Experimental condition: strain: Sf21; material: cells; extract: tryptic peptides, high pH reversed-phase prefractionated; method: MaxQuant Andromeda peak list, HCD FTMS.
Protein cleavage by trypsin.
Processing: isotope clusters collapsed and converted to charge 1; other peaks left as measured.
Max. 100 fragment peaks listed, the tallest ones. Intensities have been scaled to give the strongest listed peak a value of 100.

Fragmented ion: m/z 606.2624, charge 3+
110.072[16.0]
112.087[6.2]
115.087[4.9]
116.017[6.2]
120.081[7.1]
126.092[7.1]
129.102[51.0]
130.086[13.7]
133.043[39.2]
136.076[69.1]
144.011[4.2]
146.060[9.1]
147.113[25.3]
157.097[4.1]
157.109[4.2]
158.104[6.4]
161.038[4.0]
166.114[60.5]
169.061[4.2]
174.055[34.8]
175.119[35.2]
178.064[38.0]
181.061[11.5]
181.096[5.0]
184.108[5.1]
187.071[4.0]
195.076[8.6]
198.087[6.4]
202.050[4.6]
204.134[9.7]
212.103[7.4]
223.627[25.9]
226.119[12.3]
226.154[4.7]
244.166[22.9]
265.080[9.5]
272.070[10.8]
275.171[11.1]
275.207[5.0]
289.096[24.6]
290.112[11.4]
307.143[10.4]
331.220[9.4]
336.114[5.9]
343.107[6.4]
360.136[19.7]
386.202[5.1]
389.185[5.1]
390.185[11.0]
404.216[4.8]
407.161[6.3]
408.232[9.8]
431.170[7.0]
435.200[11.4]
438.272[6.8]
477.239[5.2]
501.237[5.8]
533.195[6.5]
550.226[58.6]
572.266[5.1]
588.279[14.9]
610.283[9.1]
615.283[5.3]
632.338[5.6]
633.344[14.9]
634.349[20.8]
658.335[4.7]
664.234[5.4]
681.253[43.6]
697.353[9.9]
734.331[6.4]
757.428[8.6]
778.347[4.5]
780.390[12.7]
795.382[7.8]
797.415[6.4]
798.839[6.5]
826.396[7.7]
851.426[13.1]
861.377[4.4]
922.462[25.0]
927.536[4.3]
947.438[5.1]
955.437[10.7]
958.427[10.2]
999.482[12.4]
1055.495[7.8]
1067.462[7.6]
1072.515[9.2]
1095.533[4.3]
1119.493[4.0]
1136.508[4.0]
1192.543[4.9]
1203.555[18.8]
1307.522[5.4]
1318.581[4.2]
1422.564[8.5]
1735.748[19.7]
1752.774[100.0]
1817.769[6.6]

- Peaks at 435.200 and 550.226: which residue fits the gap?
  Measured gap 115.026 versus residue mass 115.027: a match to aspartate (D).

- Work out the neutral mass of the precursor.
  Multiplying (m/z − 1.00728) by 3 gives a neutral mass of 1815.765 Da.

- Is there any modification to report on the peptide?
  Yes, it is modified: oxidation on M8.

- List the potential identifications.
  {"RYDDMPPM[+15.9949]YADDRR": 0.95}

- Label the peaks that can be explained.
  175.119 (y1) | 331.220 (y2) | 166.114 (y2 2+) | 223.627 (y3 2+) | 795.382 (y6) | 1136.508 (y9) | 435.200 (b3) | 550.226 (b4) | 157.109 (y1-H2O) | 615.283 (y5-NH3) | 778.347 (y6-NH3) | 389.185 (y6-H2O 2+) | 1072.515 (y9-CH4SO) | 1119.493 (y9-NH3) | 1203.555 (y10-CH4SO) | 1318.581 (y11-CH4SO) | 533.195 (b4-NH3) | 664.234 (b5-NH3) | 1422.564 (b12-CH4SO) | 112.087 (imm(R-NH3)) | 136.076 (imm(Y))

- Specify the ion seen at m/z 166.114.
  Ion y2 2+ is the peak at m/z 166.114: the last 2 residues (RR), charge 2+.

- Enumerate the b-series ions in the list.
  b3 and b4.

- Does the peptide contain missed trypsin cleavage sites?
  2; cleavage was missed after R1 and R13.

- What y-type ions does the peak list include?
  y1, y2, y3, y6 and y9.